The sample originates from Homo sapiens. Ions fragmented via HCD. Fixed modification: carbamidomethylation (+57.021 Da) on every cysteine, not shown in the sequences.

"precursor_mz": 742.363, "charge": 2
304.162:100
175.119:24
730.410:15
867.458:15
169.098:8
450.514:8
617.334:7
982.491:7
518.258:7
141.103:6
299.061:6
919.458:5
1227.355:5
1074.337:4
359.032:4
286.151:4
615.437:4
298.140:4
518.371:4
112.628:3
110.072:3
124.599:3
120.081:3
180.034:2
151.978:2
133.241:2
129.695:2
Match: PAEGFN(+0.98)HLVVDER
Confidence: 0.99
Also possible: none in contention
Calculated monoisotopic mass: 1482.7103 Da
Matched intensity: 70%
Backbone bonds with an ion: 7 of 12
Source protein: Plexin-A4 (PLXNA4, Q9HCM2)
Residues: 47-59
Species: Homo sapiens
Neutral mass: 1482.711 Da
Fragment annotation: 110.072 [immonium H]; 120.081 [immonium F]; 141.103 [a2]; 169.098 [b2]; 175.119 [y1]; 286.151 [y2-H2O]; 298.140 [b3]; 304.162 [y2]; 518.258 [y4]; 730.410 [y6]; 982.491 [y8]